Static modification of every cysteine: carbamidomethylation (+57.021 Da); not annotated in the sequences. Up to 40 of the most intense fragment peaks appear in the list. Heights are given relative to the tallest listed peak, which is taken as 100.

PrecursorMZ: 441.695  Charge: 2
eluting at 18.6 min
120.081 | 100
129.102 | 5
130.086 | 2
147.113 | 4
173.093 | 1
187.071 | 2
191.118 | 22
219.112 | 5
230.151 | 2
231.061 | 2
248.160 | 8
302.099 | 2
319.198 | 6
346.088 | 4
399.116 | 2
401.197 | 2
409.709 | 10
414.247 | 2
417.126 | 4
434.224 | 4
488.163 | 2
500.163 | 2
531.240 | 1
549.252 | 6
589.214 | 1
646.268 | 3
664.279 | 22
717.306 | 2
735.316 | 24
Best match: FADDDATK
Posterior probability: 0.99
Calculated mass: 881.3767 Da | Bond coverage: 7 of 7 | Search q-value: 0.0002 | Species: Trichoplusia ni | Neutral mass: 881.375 Da | Residues the ladder does not order: none
Assignments: [(120.081, "imm. F"), (129.102, "y1-H2O"), (130.086, "y1-NH3"), (147.113, "y1"), (173.093, "int. AT"), (187.071, "int. AD"), (191.118, "a2"), (219.112, "b2"), (230.151, "y2-H2O"), (231.061, "int. DD"), (248.160, "y2"), (302.099, "int. ADD"), (319.198, "y3"), (346.088, "int. DDD"), (417.126, "int. ADDD"), (434.224, "y4"), (531.240, "y5-H2O"), (549.252, "y5"), (646.268, "y6-H2O"), (664.279, "y6"), (717.306, "y7-H2O"), (735.316, "y7")]

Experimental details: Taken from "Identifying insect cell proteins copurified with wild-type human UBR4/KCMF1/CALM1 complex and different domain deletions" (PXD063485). Species: Trichoplusia ni. Experimental condition: strain: High Five cells; material: purified recombinant human UBR4/KCMF1/CALM1 complex with copurified insect proteins; extract: HisTrap affinity and size-exclusion purification. The digest was prepared with trypsin. Mass spectrometer Orbitrap Exploris 480, fragmentation HCD.